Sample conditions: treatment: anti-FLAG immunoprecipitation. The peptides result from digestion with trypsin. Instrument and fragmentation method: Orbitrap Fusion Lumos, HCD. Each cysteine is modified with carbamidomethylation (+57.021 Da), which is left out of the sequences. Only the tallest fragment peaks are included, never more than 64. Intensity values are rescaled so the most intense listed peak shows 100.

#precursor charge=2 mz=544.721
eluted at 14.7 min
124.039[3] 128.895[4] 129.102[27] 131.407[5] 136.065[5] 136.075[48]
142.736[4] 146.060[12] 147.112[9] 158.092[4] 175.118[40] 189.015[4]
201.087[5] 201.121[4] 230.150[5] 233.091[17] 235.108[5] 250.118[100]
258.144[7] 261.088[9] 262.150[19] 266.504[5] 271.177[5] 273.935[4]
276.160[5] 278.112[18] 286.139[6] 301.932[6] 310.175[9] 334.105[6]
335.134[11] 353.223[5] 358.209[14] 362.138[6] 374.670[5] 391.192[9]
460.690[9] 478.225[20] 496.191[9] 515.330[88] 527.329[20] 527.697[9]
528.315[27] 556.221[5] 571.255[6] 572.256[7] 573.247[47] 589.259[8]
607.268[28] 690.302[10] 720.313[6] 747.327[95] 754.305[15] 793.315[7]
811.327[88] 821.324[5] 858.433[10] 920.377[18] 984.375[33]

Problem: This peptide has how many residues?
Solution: It contains 9 residues.

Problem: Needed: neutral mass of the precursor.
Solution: Using (m/z − 1.00728) × 2, the mass is 1087.427 Da.

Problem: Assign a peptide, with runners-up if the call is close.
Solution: NYGM(+15.99)ESESR (99%)

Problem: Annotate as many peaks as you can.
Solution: y1 at 175.118; y2 at 262.150; y3 at 391.192; y4 at 478.225; y5 at 607.268; y6 at 754.305; y7 at 811.327; b2 at 278.112; b3 at 335.134; y1-NH3 at 158.092; y5-H2O at 589.259; y6-CH4SO at 690.302; y7-CH4SO at 747.327; y7-H2O at 793.315; b2-NH3 at 261.088; a2 at 250.118; internal-GM(+15.99)E at 334.105; immonium Y at 136.075

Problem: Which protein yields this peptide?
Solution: Uncharacterized protein (AXX17_At3g44550, A0A178V8C7), residues 768 to 776; number of other genes with the same peptide: 5.

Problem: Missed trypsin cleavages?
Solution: There are none.

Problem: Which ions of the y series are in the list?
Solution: y1, y2, y3, y4, y5, y6 and y7.

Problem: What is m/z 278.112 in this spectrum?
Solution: The ion observed at m/z 278.112 is b2. It represents the first 2 residues (NY), charge 1+.